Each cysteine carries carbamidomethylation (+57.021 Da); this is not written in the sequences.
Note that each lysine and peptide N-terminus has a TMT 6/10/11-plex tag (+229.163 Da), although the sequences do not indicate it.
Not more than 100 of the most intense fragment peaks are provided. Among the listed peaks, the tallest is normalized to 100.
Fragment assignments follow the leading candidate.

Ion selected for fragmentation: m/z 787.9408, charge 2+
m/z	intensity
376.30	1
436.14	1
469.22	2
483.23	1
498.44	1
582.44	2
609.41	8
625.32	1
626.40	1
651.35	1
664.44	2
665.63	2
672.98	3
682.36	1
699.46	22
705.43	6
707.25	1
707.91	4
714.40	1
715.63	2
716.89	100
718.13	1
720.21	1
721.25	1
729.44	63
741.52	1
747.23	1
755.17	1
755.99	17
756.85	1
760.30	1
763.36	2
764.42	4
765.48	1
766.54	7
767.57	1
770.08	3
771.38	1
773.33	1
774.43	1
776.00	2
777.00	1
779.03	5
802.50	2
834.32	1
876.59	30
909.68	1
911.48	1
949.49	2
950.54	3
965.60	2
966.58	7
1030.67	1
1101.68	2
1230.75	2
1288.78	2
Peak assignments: b4 at 609.41 | y7 at 699.46 | b6 at 763.36 | precursor-H2O^2 at 779.03 | b7 at 876.59 | y10 at 966.58 | b10 at 1101.68 | b11 at 1230.75
Sequences that fit:
#1 GPPQGPLPGAENIV (99%)
Calculated monoisotopic mass: 1573.8667 Da; Explained intensity: 23%; Bond coverage: 5 of 13; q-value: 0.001; From protein: RING finger protein 24 (RNF24, Q9Y225); Taxon: Homo sapiens; Residues whose order the peaks leave open: G1-Q4, G5-P6, P8-A10, N12-V14

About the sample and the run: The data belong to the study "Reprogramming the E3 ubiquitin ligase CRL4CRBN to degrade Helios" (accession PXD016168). Species: Homo sapiens. Sample details: run type: fraction series; strain: Jurkat; material: cells; health: T-cell acute lymphoblastic leukemia cell line; time: 4 hours; tmt channels: vehicle (DMSO) x3, ALV1 1 µM, ALV2 1 µM; fraction: 23. Cleaved with trypsin. The peptide ions were fragmented by CID; the mass spectrometer was Orbitrap Fusion Lumos. MS2 resolution: low (0.5 m/z tolerance).